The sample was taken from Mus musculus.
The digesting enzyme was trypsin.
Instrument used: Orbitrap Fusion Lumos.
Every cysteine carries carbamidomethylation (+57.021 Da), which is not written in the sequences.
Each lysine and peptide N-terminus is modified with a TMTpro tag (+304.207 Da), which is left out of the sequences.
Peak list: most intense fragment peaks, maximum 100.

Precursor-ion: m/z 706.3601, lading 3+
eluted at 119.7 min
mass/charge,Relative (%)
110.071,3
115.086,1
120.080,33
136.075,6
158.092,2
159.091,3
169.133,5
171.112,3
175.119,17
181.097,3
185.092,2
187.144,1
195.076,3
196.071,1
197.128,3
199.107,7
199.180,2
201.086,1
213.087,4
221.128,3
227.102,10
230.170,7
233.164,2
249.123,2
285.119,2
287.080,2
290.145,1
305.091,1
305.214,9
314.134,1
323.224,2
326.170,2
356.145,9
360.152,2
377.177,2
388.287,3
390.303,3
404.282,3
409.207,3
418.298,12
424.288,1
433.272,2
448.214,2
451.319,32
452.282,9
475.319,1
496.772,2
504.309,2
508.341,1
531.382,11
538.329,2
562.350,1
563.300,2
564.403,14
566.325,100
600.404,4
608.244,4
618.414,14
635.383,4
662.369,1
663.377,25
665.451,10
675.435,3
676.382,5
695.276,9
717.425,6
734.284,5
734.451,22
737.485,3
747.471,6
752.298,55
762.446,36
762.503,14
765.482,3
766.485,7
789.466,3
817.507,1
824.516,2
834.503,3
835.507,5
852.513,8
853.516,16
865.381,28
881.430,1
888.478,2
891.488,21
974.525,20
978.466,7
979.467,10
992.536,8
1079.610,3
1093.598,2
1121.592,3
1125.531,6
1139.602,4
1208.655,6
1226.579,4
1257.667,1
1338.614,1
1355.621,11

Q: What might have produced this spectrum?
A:
1. FNPVETFLLGSCASDR	0.99

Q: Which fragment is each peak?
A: F immonium (120.080), y1-17 (158.092), PV-28 internal (169.133), LG internal (171.112), y1 (175.119), PV internal (197.128), TF-28 internal (221.128), TF internal (249.123), GSC-18 internal (287.080), y2 (290.145), GSC internal (305.091), intact tag (305.214), PVE internal (326.170), y3-17 (360.152), y3 (377.177), a1 (424.288), y4 (448.214), b1 (452.282), a2 (538.329), b2 (566.325), y5 (608.244), a3 (635.383), b3 (663.377), y6 (695.276), y7-18 (734.284), a4 (734.451), y7 (752.298), b4 (762.446), y8 (865.381), b5 (891.488), b6-18 (974.525), y9 (978.466), b6 (992.536), b7-18 (1121.592), y10 (1125.531), b7 (1139.602), y11 (1226.579), y12 (1355.621)
Probably co-isolated: LLSFSPEEFPTLK, charge 3, m/z 706.08; its peaks: y1 (451.319), b2 (531.382), y2 (564.403), b3 (618.414), y3 (665.451), y4 (762.503), b4 (765.482), b5 (852.513)